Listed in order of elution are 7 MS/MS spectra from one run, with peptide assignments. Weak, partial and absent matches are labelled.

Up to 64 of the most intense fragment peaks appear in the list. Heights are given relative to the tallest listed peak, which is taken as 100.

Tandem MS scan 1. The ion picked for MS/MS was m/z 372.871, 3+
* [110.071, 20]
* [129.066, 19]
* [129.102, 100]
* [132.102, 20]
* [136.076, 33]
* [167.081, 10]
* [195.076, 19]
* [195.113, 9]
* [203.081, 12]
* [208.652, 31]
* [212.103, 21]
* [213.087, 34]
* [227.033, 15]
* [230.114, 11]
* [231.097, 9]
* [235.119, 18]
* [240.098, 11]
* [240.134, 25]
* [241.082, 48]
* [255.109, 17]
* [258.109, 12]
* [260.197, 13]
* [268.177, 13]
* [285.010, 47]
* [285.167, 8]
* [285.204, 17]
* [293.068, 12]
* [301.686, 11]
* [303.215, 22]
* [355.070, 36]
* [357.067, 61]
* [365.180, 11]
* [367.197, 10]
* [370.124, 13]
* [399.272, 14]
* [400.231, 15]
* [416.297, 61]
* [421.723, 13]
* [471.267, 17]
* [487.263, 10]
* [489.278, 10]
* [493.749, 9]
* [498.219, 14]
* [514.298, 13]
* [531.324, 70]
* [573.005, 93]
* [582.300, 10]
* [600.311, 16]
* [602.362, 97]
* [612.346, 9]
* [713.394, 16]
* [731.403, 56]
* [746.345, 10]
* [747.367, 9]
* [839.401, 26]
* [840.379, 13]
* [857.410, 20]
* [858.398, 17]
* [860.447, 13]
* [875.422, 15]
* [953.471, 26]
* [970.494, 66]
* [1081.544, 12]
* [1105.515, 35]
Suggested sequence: KQEEADRKL (prob. 0.99)
Interpreted peaks:
* [110.071, 20] "none"
* [129.066, 19] "none"
* [129.102, 100] "none"
* [132.102, 20] "y1"
* [136.076, 33] "none"
* [167.081, 10] "none"
* [195.076, 19] "none"
* [195.113, 9] "none"
* [203.081, 12] "none"
* [208.652, 31] "y3²⁺"
* [212.103, 21] "none"
* [213.087, 34] "none"
* [227.033, 15] "none"
* [230.114, 11] "none"
* [231.097, 9] "none"
* [235.119, 18] "none"
* [240.098, 11] "none"
* [240.134, 25] "b2-NH3"
* [241.082, 48] "none"
* [255.109, 17] "none"
* [258.109, 12] "none"
* [260.197, 13] "y2"
* [268.177, 13] "none"
* [285.010, 47] "none"
* [285.167, 8] "none"
* [285.204, 17] "none"
* [293.068, 12] "none"
* [301.686, 11] "y5²⁺"
* [303.215, 22] "none"
* [355.070, 36] "none"
* [357.067, 61] "none"
* [365.180, 11] "none"
* [367.197, 10] "prec-NH3³⁺"
* [370.124, 13] "none"
* [399.272, 14] "y3-NH3"
* [400.231, 15] "int. DRK"
* [416.297, 61] "y3"
* [421.723, 13] "y7-H2O²⁺"
* [471.267, 17] "int. ADRK"
* [487.263, 10] "none"
* [489.278, 10] "none"
* [493.749, 9] "none"
* [498.219, 14] "b4-NH3"
* [514.298, 13] "y4-NH3"
* [531.324, 70] "y4"
* [573.005, 93] "none"
* [582.300, 10] "none"
* [600.311, 16] "none"
* [602.362, 97] "y5"
* [612.346, 9] "none"
* [713.394, 16] "y6-H2O"
* [731.403, 56] "y6"
* [746.345, 10] "none"
* [747.367, 9] "none"
* [839.401, 26] "b7-H2O"
* [840.379, 13] "b7-NH3"
* [857.410, 20] "b7"
* [858.398, 17] "none"
* [860.447, 13] "y7"
* [875.422, 15] "none"
* [953.471, 26] "none"
* [970.494, 66] "y8-H2O"
* [1081.544, 12] "none"
* [1105.515, 35] "none"

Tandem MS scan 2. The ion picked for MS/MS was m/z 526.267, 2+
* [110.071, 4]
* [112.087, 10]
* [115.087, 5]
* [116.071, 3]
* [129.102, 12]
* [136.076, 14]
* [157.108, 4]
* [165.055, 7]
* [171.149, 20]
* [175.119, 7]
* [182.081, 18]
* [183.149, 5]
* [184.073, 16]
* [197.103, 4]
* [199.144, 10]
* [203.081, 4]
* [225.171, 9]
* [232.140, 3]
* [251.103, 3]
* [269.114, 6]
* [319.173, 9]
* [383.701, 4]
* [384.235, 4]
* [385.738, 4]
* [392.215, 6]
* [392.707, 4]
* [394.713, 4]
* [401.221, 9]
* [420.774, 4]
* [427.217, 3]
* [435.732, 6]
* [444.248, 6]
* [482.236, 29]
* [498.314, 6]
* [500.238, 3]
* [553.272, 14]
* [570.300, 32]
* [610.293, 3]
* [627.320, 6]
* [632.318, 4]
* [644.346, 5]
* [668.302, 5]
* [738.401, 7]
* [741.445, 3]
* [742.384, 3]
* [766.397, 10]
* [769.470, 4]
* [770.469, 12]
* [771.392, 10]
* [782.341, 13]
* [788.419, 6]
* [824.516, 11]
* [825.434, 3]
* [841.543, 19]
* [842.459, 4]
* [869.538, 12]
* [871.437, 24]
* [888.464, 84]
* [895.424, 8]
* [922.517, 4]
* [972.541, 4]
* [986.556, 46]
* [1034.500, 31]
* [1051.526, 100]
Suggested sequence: RLNADGRSY (prob. 0.99)
Interpreted peaks:
* [110.071, 4] "none"
* [112.087, 10] "imm. R-NH3"
* [115.087, 5] "none"
* [116.071, 3] "none"
* [129.102, 12] "none"
* [136.076, 14] "imm. Y"
* [157.108, 4] "none"
* [165.055, 7] "none"
* [171.149, 20] "none"
* [175.119, 7] "none"
* [182.081, 18] "y1"
* [183.149, 5] "none"
* [184.073, 16] "none"
* [197.103, 4] "none"
* [199.144, 10] "none"
* [203.081, 4] "none"
* [225.171, 9] "none"
* [232.140, 3] "none"
* [251.103, 3] "y2-H2O"
* [269.114, 6] "y2"
* [319.173, 9] "none"
* [383.701, 4] "b7-NH3²⁺"
* [384.235, 4] "b3"
* [385.738, 4] "none"
* [392.215, 6] "b7²⁺"
* [392.707, 4] "none"
* [394.713, 4] "none"
* [401.221, 9] "none"
* [420.774, 4] "none"
* [427.217, 3] "b8-NH3²⁺"
* [435.732, 6] "b8²⁺"
* [444.248, 6] "none"
* [482.236, 29] "y4"
* [498.314, 6] "none"
* [500.238, 3] "none"
* [553.272, 14] "b5-NH3"
* [570.300, 32] "b5"
* [610.293, 3] "b6-NH3"
* [627.320, 6] "b6"
* [632.318, 4] "none"
* [644.346, 5] "none"
* [668.302, 5] "y6"
* [738.401, 7] "none"
* [741.445, 3] "none"
* [742.384, 3] "none"
* [766.397, 10] "b7-NH3"
* [769.470, 4] "none"
* [770.469, 12] "none"
* [771.392, 10] "none"
* [782.341, 13] "y7"
* [788.419, 6] "none"
* [824.516, 11] "none"
* [825.434, 3] "none"
* [841.543, 19] "none"
* [842.459, 4] "none"
* [869.538, 12] "none"
* [871.437, 24] "none"
* [888.464, 84] "none"
* [895.424, 8] "y8"
* [922.517, 4] "none"
* [972.541, 4] "none"
* [986.556, 46] "none"
* [1034.500, 31] "none"
* [1051.526, 100] "prec"

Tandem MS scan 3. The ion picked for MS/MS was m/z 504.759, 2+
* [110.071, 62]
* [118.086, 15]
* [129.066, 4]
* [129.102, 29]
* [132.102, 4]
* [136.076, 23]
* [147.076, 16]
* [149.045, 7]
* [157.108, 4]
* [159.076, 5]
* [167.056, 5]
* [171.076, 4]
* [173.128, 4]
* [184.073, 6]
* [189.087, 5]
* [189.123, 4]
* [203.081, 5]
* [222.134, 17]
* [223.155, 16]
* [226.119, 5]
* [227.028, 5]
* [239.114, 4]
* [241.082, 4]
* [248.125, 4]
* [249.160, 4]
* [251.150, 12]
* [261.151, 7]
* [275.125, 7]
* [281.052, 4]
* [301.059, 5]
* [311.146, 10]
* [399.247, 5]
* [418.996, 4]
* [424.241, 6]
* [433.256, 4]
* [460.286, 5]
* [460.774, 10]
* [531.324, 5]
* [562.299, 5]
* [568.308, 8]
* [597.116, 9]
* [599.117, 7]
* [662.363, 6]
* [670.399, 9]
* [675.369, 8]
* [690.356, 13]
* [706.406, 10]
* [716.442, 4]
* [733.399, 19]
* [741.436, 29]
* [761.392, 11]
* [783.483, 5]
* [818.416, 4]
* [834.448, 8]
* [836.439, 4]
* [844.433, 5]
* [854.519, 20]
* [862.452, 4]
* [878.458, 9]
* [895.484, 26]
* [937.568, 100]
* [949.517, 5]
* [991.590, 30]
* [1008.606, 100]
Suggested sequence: YLREQATGA (prob. 0.90)
Interpreted peaks:
* [110.071, 62] "none"
* [118.086, 15] "none"
* [129.066, 4] "y2-H2O"
* [129.102, 29] "none"
* [132.102, 4] "none"
* [136.076, 23] "imm. Y"
* [147.076, 16] "y2"
* [149.045, 7] "none"
* [157.108, 4] "none"
* [159.076, 5] "none"
* [167.056, 5] "none"
* [171.076, 4] "none"
* [173.128, 4] "none"
* [184.073, 6] "none"
* [189.087, 5] "none"
* [189.123, 4] "none"
* [203.081, 5] "none"
* [222.134, 17] "none"
* [223.155, 16] "none"
* [226.119, 5] "none"
* [227.028, 5] "none"
* [239.114, 4] "none"
* [241.082, 4] "none"
* [248.125, 4] "y3"
* [249.160, 4] "a2"
* [251.150, 12] "none"
* [261.151, 7] "none"
* [275.125, 7] "none"
* [281.052, 4] "none"
* [301.059, 5] "none"
* [311.146, 10] "none"
* [399.247, 5] "none"
* [418.996, 4] "none"
* [424.241, 6] "none"
* [433.256, 4] "b3"
* [460.286, 5] "none"
* [460.774, 10] "none"
* [531.324, 5] "none"
* [562.299, 5] "b4"
* [568.308, 8] "none"
* [597.116, 9] "none"
* [599.117, 7] "none"
* [662.363, 6] "a5"
* [670.399, 9] "none"
* [675.369, 8] "none"
* [690.356, 13] "b5"
* [706.406, 10] "none"
* [716.442, 4] "none"
* [733.399, 19] "a6"
* [741.436, 29] "none"
* [761.392, 11] "b6"
* [783.483, 5] "none"
* [818.416, 4] "none"
* [834.448, 8] "a7"
* [836.439, 4] "none"
* [844.433, 5] "b7-H2O"
* [854.519, 20] "none"
* [862.452, 4] "b7"
* [878.458, 9] "none"
* [895.484, 26] "none"
* [937.568, 100] "none"
* [949.517, 5] "none"
* [991.590, 30] "none"
* [1008.606, 100] "none"

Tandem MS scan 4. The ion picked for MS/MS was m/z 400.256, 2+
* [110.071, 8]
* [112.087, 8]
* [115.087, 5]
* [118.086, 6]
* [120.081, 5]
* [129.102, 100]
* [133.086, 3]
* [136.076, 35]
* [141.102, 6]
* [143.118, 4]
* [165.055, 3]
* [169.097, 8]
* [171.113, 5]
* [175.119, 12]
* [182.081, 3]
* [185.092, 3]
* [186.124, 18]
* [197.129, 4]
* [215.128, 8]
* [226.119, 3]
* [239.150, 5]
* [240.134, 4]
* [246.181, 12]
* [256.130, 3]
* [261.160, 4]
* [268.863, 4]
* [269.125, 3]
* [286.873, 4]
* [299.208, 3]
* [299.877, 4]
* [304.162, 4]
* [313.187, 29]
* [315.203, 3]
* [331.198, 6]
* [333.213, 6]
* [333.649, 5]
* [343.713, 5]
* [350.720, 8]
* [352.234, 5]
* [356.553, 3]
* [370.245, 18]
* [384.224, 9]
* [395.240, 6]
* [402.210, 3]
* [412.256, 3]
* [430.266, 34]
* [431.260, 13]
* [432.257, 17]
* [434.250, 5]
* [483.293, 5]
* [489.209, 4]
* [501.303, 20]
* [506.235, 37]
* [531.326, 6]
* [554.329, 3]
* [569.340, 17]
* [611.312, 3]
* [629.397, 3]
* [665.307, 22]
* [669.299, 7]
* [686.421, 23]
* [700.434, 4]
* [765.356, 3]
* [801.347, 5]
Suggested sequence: LGKAPSKV (prob. 0.99)
Interpreted peaks:
* [110.071, 8] "none"
* [112.087, 8] "none"
* [115.087, 5] "none"
* [118.086, 6] "y1"
* [120.081, 5] "none"
* [129.102, 100] "none"
* [133.086, 3] "none"
* [136.076, 35] "none"
* [141.102, 6] "none"
* [143.118, 4] "a2"
* [165.055, 3] "none"
* [169.097, 8] "none"
* [171.113, 5] "b2"
* [175.119, 12] "none"
* [182.081, 3] "none"
* [185.092, 3] "none"
* [186.124, 18] "none"
* [197.129, 4] "none"
* [215.128, 8] "none"
* [226.119, 3] "none"
* [239.150, 5] "none"
* [240.134, 4] "none"
* [246.181, 12] "y2"
* [256.130, 3] "int. APS"
* [261.160, 4] "none"
* [268.863, 4] "none"
* [269.125, 3] "none"
* [286.873, 4] "none"
* [299.208, 3] "b3"
* [299.877, 4] "none"
* [304.162, 4] "none"
* [313.187, 29] "int. PSK"
* [315.203, 3] "y6²⁺"
* [331.198, 6] "none"
* [333.213, 6] "y3"
* [333.649, 5] "none"
* [343.713, 5] "y7²⁺"
* [350.720, 8] "none"
* [352.234, 5] "b4-H2O"
* [356.553, 3] "none"
* [370.245, 18] "b4"
* [384.224, 9] "int. KAPS"
* [395.240, 6] "none"
* [402.210, 3] "none"
* [412.256, 3] "y4-H2O"
* [430.266, 34] "y4"
* [431.260, 13] "none"
* [432.257, 17] "none"
* [434.250, 5] "none"
* [483.293, 5] "y5-H2O"
* [489.209, 4] "none"
* [501.303, 20] "y5"
* [506.235, 37] "none"
* [531.326, 6] "none"
* [554.329, 3] "b6"
* [569.340, 17] "none"
* [611.312, 3] "none"
* [629.397, 3] "y6"
* [665.307, 22] "none"
* [669.299, 7] "none"
* [686.421, 23] "y7"
* [700.434, 4] "none"
* [765.356, 3] "none"
* [801.347, 5] "none"
Probable co-eluting peptide: RAYDYVKER (3+, m/z 400.54): y1 175.119, y2 304.162, y3 432.257, b4 506.235, y4 531.326, b5 669.299

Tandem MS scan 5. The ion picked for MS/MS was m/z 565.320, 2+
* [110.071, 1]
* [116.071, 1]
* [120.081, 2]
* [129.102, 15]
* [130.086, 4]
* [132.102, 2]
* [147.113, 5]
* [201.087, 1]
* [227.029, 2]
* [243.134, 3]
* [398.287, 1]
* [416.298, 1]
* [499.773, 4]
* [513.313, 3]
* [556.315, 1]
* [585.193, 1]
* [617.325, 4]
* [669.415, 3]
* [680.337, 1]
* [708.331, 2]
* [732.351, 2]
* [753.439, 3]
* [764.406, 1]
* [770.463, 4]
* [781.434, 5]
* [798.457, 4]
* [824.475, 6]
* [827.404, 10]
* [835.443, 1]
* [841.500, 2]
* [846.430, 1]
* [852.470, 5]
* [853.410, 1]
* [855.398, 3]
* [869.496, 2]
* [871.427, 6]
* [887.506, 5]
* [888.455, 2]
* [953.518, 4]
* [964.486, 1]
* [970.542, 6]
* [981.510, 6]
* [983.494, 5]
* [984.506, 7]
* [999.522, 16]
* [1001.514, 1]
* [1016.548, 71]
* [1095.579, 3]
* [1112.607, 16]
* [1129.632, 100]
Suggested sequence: no peptide assigned

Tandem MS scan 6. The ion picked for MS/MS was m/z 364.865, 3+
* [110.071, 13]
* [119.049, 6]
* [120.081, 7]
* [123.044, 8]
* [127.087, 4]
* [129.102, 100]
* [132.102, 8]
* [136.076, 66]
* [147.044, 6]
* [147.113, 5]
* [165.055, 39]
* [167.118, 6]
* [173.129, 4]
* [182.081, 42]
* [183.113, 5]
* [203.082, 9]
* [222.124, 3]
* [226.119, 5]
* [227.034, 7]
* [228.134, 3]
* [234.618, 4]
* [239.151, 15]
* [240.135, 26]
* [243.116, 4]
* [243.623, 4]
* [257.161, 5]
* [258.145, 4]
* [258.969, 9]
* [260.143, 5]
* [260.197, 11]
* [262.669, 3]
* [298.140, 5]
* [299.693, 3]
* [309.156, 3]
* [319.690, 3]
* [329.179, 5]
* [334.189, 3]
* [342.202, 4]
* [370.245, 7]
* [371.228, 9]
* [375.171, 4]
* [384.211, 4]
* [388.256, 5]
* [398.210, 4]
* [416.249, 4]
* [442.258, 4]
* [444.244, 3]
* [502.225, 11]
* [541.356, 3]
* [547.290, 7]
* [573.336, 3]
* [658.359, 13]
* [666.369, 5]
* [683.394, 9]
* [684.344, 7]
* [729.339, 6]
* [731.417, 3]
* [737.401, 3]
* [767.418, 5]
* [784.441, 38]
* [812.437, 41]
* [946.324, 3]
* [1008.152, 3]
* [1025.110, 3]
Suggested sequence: KQRGVGGEVY (prob. 0.90)
Interpreted peaks:
* [110.071, 13] "none"
* [119.049, 6] "none"
* [120.081, 7] "b2-H2O²⁺"
* [123.044, 8] "none"
* [127.087, 4] "none"
* [129.102, 100] "none"
* [132.102, 8] "none"
* [136.076, 66] "imm. Y"
* [147.044, 6] "none"
* [147.113, 5] "none"
* [165.055, 39] "none"
* [167.118, 6] "none"
* [173.129, 4] "none"
* [182.081, 42] "y1"
* [183.113, 5] "none"
* [203.082, 9] "none"
* [222.124, 3] "none"
* [226.119, 5] "none"
* [227.034, 7] "none"
* [228.134, 3] "none"
* [234.618, 4] "none"
* [239.151, 15] "b2-H2O"
* [240.135, 26] "b2-NH3"
* [243.116, 4] "none"
* [243.623, 4] "none"
* [257.161, 5] "b2"
* [258.145, 4] "none"
* [258.969, 9] "none"
* [260.143, 5] "none"
* [260.197, 11] "none"
* [262.669, 3] "none"
* [298.140, 5] "none"
* [299.693, 3] "none"
* [309.156, 3] "none"
* [319.690, 3] "none"
* [329.179, 5] "none"
* [334.189, 3] "none"
* [342.202, 4] "b7²⁺"
* [370.245, 7] "none"
* [371.228, 9] "none"
* [375.171, 4] "none"
* [384.211, 4] "none"
* [388.256, 5] "none"
* [398.210, 4] "b8-NH3²⁺"
* [416.249, 4] "none"
* [442.258, 4] "none"
* [444.244, 3] "none"
* [502.225, 11] "none"
* [541.356, 3] "none"
* [547.290, 7] "none"
* [573.336, 3] "none"
* [658.359, 13] "none"
* [666.369, 5] "b7-NH3"
* [683.394, 9] "b7"
* [684.344, 7] "none"
* [729.339, 6] "none"
* [731.417, 3] "none"
* [737.401, 3] "none"
* [767.418, 5] "none"
* [784.441, 38] "a8"
* [812.437, 41] "b8"
* [946.324, 3] "none"
* [1008.152, 3] "none"
* [1025.110, 3] "none"

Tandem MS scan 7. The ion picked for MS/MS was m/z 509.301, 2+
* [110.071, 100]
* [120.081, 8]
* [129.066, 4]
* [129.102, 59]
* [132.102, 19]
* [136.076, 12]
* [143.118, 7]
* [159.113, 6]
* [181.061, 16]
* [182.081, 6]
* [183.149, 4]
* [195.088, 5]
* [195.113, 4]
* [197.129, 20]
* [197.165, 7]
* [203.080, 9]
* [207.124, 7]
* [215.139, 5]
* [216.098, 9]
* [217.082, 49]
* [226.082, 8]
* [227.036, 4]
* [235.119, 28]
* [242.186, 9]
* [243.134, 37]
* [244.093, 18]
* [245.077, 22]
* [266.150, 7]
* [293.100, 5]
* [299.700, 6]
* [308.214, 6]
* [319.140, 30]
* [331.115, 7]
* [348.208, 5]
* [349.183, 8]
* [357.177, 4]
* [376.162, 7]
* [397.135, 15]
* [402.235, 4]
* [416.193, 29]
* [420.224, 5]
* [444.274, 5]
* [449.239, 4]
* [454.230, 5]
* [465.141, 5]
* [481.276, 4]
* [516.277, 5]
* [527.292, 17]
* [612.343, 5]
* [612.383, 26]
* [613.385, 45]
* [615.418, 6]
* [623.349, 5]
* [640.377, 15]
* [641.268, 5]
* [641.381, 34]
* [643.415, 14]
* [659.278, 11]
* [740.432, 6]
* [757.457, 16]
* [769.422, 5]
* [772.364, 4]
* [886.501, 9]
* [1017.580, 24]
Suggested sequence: KLKSSVNEL (prob. 0.90)
Interpreted peaks:
* [110.071, 100] "none"
* [120.081, 8] "none"
* [129.066, 4] "none"
* [129.102, 59] "none"
* [132.102, 19] "y1"
* [136.076, 12] "none"
* [143.118, 7] "none"
* [159.113, 6] "none"
* [181.061, 16] "none"
* [182.081, 6] "none"
* [183.149, 4] "none"
* [195.088, 5] "none"
* [195.113, 4] "none"
* [197.129, 20] "none"
* [197.165, 7] "none"
* [203.080, 9] "none"
* [207.124, 7] "none"
* [215.139, 5] "none"
* [216.098, 9] "none"
* [217.082, 49] "none"
* [226.082, 8] "none"
* [227.036, 4] "none"
* [235.119, 28] "none"
* [242.186, 9] "b2"
* [243.134, 37] "y2-H2O"
* [244.093, 18] "none"
* [245.077, 22] "none"
* [266.150, 7] "none"
* [293.100, 5] "none"
* [299.700, 6] "none"
* [308.214, 6] "none"
* [319.140, 30] "none"
* [331.115, 7] "none"
* [348.208, 5] "none"
* [349.183, 8] "none"
* [357.177, 4] "y3-H2O"
* [376.162, 7] "none"
* [397.135, 15] "none"
* [402.235, 4] "none"
* [416.193, 29] "none"
* [420.224, 5] "none"
* [444.274, 5] "none"
* [449.239, 4] "none"
* [454.230, 5] "none"
* [465.141, 5] "none"
* [481.276, 4] "none"
* [516.277, 5] "none"
* [527.292, 17] "none"
* [612.343, 5] "none"
* [612.383, 26] "none"
* [613.385, 45] "none"
* [615.418, 6] "a6"
* [623.349, 5] "none"
* [640.377, 15] "none"
* [641.268, 5] "none"
* [641.381, 34] "none"
* [643.415, 14] "b6"
* [659.278, 11] "none"
* [740.432, 6] "b7-NH3"
* [757.457, 16] "b7"
* [769.422, 5] "none"
* [772.364, 4] "none"
* [886.501, 9] "b8"
* [1017.580, 24] "none"

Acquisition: The sample was taken from Homo sapiens. Experimental condition: material: lung tumor tissue; clinical group: non-small cell lung carcinoma; extract: MHC class I immunoprecipitation (W6/32), eluted peptides. Proteolytic digestion was not part of the sample preparation. Instrument | orbitrap.